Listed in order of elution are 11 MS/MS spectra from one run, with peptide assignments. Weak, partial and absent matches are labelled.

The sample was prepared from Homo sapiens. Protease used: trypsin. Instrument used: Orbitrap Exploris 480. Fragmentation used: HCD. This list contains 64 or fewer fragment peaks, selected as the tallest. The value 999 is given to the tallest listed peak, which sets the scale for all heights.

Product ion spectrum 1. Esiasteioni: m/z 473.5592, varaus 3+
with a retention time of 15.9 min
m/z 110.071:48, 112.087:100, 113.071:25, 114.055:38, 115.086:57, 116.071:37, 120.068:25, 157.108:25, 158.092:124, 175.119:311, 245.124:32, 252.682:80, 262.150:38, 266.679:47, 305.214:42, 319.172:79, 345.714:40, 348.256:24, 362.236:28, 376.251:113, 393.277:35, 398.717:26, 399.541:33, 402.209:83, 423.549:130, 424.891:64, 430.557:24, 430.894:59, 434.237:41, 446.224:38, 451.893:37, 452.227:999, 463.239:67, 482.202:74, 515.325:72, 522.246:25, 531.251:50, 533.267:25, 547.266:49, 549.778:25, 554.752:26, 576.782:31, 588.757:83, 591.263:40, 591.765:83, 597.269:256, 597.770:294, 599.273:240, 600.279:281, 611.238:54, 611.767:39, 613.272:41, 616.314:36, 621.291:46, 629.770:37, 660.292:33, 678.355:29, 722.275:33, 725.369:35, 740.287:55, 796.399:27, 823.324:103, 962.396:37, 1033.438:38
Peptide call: (tmtpro)-ARM(ox)EEM(diox)GSR (prob. 0.90)
Molecular formula: C48[13C]7H96N16[15N]2O21S2 | Theoretical neutral mass: 1417.6614 Da | Cleavages seen: 8 of 8 | Neutral mass: 1417.656 Da
Assigned peaks:
452.23 prec-CH4SO+++
175.12 y1
158.09 y1-NH3
376.25 b1
823.32 y7-CH4SO
112.09 immonium R-NH3
319.17 y3
482.20 y4
515.33 b2-NH3
740.29 y6
611.24 y5
266.68 b2++
305.21 cleaved tag
262.15 y2
722.28 y6-H2O
245.12 y2-NH3
157.11 y1-H2O
348.26 a1

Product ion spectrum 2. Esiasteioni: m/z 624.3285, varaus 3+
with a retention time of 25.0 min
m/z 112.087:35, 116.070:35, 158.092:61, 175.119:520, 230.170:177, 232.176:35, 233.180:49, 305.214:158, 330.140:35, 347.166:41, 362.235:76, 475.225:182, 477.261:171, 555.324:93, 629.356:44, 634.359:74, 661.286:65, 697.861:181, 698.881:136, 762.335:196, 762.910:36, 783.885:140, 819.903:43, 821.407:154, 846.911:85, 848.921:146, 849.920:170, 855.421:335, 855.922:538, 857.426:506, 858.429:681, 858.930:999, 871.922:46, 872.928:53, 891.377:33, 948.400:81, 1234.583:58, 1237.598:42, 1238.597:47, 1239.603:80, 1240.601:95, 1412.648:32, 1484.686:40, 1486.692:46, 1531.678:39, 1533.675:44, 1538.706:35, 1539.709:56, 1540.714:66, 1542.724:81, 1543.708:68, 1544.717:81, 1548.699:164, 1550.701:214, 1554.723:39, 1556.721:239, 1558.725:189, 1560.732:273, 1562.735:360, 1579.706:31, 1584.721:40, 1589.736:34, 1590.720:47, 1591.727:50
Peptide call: none found
Neutral mass: 1869.964 Da

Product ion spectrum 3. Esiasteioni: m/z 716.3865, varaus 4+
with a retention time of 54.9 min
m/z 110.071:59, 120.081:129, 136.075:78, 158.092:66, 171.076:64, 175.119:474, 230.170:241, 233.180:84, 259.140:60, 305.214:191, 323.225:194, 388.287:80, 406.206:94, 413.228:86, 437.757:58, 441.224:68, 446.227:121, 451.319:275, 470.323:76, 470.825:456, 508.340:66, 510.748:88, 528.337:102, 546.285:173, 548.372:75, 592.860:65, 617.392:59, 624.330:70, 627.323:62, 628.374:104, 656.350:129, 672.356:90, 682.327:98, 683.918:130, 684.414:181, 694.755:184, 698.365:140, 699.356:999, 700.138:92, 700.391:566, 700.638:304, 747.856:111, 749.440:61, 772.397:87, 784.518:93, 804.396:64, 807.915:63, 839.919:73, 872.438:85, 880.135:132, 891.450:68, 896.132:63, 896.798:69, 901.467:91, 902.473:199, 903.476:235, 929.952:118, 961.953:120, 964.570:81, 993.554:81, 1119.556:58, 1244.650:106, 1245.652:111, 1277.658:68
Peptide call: (tmtpro)-EERGDEVM(ox)VELAEN(deam)GK(tmtpro)K(tmtpro) (prob. 0.98)
Molecular formula: C103[13C]21H207N25[15N]6O42S | Theoretical neutral mass: 2861.5262 Da | Cleavages seen: 10 of 16 | Neutral mass: 2861.517 Da
Assigned peaks:
700.39 prec-CH4SO++++
470.83 y3++
700.64 prec-CH4SO++++ isotope
451.32 y1
305.21 cleaved tag
446.23 b5++
961.95 b14++
747.86 b10++
628.37 y6++
528.34 y4++
510.75 b6++
839.92 b12++
891.45 b5
592.86 y5++
804.40 b11++
749.44 y8++
1119.56 b7

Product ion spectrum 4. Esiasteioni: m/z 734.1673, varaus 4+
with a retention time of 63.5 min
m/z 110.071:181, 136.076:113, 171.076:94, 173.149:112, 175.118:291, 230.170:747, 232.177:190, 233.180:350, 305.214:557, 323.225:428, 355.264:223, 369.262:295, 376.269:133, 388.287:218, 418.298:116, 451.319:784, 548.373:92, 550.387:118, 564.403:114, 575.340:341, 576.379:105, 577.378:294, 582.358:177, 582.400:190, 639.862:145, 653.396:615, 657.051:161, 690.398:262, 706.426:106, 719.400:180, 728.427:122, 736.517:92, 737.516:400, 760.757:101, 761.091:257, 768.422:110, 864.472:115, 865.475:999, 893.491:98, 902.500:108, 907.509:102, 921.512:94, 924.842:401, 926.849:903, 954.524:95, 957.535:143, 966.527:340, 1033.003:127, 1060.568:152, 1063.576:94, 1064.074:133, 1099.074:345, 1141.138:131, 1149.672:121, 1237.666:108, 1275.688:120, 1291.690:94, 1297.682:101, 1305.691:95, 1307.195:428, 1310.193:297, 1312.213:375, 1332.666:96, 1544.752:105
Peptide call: unknown
Neutral mass: 2932.640 Da

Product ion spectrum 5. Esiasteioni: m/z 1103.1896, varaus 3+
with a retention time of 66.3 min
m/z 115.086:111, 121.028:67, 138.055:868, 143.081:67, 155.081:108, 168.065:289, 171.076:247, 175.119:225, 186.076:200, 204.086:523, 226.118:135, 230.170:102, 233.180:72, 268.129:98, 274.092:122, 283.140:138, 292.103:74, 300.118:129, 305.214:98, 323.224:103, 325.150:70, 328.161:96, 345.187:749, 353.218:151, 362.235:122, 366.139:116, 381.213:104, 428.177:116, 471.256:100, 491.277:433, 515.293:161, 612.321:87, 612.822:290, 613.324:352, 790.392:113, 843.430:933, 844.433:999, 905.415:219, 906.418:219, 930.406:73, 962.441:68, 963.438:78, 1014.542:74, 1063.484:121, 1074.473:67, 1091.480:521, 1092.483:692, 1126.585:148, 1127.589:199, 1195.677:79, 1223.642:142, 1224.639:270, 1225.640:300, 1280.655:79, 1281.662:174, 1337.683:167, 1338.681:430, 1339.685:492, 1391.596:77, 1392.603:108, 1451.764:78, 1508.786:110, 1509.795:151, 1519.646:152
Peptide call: (tmtpro)-GEP(ox)GEDGEP(ox)GEQGPQGLGGPP(ox)GLP(ox)GSAGLP(ox)GR (prob. 0.35)
Neutral mass: 3306.547 Da
Assigned peaks:
844.43 y9 isotope
843.43 y9
345.19 y3
1092.48 b8 isotope
1091.48 b8
491.28 b2
175.12 y1
905.42 b6
906.42 b6 isotope
1127.59 y12 isotope
1337.68 y15
515.29 y5
1126.59 y12
1223.64 y13
283.14 QGP internal
300.12 EP(ox)G internal
362.24 b1
1063.48 a8
428.18 P(ox)GEQ internal
790.39 b5
381.21 PP(ox)GL internal
305.21 cleaved tag
268.13 GPP(ox) internal
328.16 y3-NH3
612.32 y13++
1280.66 y14
963.44 b7 isotope
325.15 GGPP(ox) internal
962.44 b7

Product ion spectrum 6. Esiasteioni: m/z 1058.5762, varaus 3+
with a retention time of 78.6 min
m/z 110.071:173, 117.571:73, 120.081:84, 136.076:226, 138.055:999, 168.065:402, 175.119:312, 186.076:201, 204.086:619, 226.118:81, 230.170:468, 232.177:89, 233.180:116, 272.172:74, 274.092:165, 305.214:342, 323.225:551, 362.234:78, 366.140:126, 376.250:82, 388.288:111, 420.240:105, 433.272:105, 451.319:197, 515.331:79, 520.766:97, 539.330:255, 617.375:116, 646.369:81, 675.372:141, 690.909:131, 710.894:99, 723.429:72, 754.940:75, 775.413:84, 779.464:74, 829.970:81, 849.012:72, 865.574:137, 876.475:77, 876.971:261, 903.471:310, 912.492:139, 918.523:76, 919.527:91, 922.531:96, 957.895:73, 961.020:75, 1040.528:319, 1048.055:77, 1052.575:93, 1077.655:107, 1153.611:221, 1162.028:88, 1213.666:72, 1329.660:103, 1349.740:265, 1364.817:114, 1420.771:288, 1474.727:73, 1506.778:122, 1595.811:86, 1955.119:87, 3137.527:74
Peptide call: (tmtpro)-QK(tmtpro)PDGVFQEDAPVIHQEMIGGLR via the M+1 peak (prob. 0.99)
Molecular formula: C128[13C]14H228N34[15N]4O41S | Theoretical neutral mass: 3171.6996 Da | Cleavages seen: 16 of 22 | Neutral mass: 3172.707 Da (M+1 peak)
Assigned peaks:
305.21 cleaved tag
1040.53 y9
175.12 y1
903.47 y8
1420.77 y13
1349.74 y12
876.97 b10++
539.33 b4++
1153.61 y10
110.07 immonium H
675.37 y12++
912.49 b11++
865.57 b2
690.91 b7++
617.38 b6++
1077.66 b4
433.27 b1
710.89 y13++
520.77 y9++
775.41 y7
120.08 immonium F
646.37 y6
515.33 y5
961.02 b12++
754.94 b8++

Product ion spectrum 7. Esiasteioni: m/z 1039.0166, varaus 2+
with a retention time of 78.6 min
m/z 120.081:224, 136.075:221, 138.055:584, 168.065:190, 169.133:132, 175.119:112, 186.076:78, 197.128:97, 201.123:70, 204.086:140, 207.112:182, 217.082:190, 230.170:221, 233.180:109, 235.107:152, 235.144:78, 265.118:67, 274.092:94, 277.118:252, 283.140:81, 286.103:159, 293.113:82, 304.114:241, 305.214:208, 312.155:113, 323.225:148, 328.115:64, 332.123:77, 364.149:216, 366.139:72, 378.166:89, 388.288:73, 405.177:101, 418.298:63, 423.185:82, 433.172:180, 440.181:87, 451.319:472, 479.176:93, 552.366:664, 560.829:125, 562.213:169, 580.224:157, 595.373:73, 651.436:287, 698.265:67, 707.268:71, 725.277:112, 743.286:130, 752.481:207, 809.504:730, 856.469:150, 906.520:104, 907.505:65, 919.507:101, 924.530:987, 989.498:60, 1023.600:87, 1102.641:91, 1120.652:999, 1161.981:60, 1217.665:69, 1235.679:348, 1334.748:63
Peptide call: TDSFEYVDPVDGTVTK(tmtpro) (prob. 0.99)
Molecular formula: C86[13C]7H142N18[15N]2O33 | Theoretical neutral mass: 2076.0224 Da | Cleavages seen: 13 of 15 | Neutral mass: 2076.019 Da
Assigned peaks:
1120.65 y8
924.53 y6
809.50 y5
552.37 y2
451.32 y1
1235.68 y9
651.44 y3
277.12 FE internal
304.11 b3
120.08 immonium F
136.08 immonium Y
364.15 SFE internal
305.21 cleaved tag
752.48 y4
217.08 b2
207.11 SF-CO internal
433.17 b4-H2O
562.21 b5-H2O
286.10 b3-H2O
580.22 b5
235.11 SF internal
169.13 PV-CO internal
743.29 b6
560.83 y8++
312.16 VDP internal
725.28 b6-H2O
906.52 y6-H2O
197.13 PV internal
479.18 DSFE internal
1102.64 y8-H2O
378.17 YVD internal
1023.60 y7
440.18 FEY internal
293.11 EY internal
201.12 TV internal
1217.67 y9-H2O
265.12 EY-CO internal
907.51 y6-NH3
1334.75 y10

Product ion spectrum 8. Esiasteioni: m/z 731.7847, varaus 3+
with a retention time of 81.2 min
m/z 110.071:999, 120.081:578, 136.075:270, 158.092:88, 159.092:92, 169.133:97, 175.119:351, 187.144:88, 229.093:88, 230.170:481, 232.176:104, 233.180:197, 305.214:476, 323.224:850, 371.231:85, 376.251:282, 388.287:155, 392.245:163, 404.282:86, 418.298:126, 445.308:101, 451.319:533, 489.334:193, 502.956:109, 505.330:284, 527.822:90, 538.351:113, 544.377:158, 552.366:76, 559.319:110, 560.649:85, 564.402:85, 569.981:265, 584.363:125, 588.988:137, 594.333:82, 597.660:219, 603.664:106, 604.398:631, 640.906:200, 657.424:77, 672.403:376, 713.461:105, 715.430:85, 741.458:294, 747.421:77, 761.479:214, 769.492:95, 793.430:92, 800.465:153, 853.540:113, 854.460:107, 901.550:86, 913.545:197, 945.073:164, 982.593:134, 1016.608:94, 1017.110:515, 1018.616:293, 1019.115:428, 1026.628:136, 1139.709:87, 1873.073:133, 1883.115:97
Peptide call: (tmtpro)-SSK(tmtpro)E(me)LLLQPVTISR (prob. 0.90)
Molecular formula: C86[13C]14H175N21[15N]4O28 | Theoretical neutral mass: 2192.3389 Da | Cleavages seen: 7 of 13 | Neutral mass: 2192.332 Da
Assigned peaks:
305.21 cleaved tag
672.40 y6
175.12 y1
761.48 b8++
640.91 b6++
913.55 y8
392.25 b1
800.47 y7
1026.63 y9
584.36 b5++
527.82 b4++
158.09 y1-NH3
1139.71 y10
901.55 y13++

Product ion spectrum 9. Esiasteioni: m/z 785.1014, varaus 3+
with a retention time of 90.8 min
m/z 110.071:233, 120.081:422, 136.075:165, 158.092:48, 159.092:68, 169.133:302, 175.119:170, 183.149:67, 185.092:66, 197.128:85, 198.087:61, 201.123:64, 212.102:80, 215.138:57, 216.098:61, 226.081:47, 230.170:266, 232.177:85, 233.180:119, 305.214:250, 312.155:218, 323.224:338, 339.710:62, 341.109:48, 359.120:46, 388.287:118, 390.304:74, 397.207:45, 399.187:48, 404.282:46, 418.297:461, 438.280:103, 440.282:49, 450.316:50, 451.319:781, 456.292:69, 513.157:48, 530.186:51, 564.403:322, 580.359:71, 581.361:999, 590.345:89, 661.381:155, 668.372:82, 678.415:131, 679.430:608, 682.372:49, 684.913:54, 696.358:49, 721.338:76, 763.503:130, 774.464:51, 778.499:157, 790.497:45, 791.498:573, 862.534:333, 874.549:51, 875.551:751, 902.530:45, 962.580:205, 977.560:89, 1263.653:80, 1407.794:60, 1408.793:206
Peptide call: (tmtpro)-LYPIAN(deam)GN(deam)NQSPVDIK(tmtpro) (prob. 0.50) / (tmtpro)-LYPIAN(deam)GNN(deam)QSPVDIK(tmtpro) (prob. 0.45)
Neutral mass: 2352.282 Da
Assigned peaks, taking the likeliest candidate:
581.36 b2
451.32 y1
875.55 y5
679.43 y3
791.50 b4
418.30 b1
862.53 b5
564.40 y2
169.13 PV-CO internal
305.21 cleaved tag
312.16 PVD internal
962.58 y6
136.08 immonium Y
778.50 y4
678.42 b3
763.50 a4
438.28 y5++
977.56 b6
197.13 PV internal
1263.65 b9
390.30 a1
185.09 SP internal
216.10 QS internal
198.09 QS-H2O internal
399.19 SPVD internal
359.12 AN(deam)GN(deam) internal
397.21 PIAN(deam) internal

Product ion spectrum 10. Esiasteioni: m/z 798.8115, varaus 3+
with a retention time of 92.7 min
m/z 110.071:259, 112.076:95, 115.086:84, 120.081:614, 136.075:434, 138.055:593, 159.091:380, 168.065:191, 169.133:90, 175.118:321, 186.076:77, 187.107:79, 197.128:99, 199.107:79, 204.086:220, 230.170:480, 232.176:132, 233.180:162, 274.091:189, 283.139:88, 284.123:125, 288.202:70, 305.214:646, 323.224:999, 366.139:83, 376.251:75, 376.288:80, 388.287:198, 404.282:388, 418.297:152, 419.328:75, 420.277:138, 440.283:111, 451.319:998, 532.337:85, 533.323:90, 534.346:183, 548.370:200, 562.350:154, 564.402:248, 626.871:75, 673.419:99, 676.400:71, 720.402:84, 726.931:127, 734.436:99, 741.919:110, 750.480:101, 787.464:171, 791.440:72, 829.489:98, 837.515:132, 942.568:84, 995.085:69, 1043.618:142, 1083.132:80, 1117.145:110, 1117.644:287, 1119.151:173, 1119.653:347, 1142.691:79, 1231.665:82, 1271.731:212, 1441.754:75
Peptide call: no reliable match
Neutral mass: 2393.413 Da

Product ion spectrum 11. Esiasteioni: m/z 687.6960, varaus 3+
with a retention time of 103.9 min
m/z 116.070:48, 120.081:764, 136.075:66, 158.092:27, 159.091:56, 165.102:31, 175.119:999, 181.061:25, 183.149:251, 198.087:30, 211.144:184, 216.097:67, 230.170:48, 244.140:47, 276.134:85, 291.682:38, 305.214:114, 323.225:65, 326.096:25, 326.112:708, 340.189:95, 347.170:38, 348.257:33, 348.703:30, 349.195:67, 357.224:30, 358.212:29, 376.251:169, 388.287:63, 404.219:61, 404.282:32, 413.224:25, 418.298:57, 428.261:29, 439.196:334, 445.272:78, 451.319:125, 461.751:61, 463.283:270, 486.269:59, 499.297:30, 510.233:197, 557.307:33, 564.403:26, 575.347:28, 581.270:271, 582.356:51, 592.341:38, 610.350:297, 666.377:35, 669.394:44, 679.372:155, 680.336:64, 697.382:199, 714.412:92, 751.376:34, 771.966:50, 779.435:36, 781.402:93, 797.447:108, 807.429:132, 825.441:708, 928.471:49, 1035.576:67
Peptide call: (tmtpro)-ASFSQPLFQAVAAIC(triox)R (prob. 0.90)
Molecular formula: C85[13C]7H146N22[15N]2O27S | Theoretical neutral mass: 2060.0686 Da | Cleavages seen: 13 of 15 | Neutral mass: 2060.066 Da
Assigned peaks:
175.12 y1
120.08 immonium F
825.44 b5
326.11 y2
439.20 y3
610.35 b3
581.27 y5
463.28 b2
183.15 PL-CO internal
697.38 b4
510.23 y4
211.14 PL internal
376.25 b1
679.37 b4-H2O
807.43 b5-H2O
305.21 cleaved tag
797.45 a5
276.13 FQ internal
445.27 b2-H2O
216.10 SQ internal
1035.58 b7
680.34 y6
486.27 QPLF internal
582.36 a3
347.17 FQA internal
592.34 b3-H2O
751.38 y7
348.26 a1
557.31 PLFQA internal
198.09 SQ-H2O internal
358.21 PLF internal
158.09 y1-NH3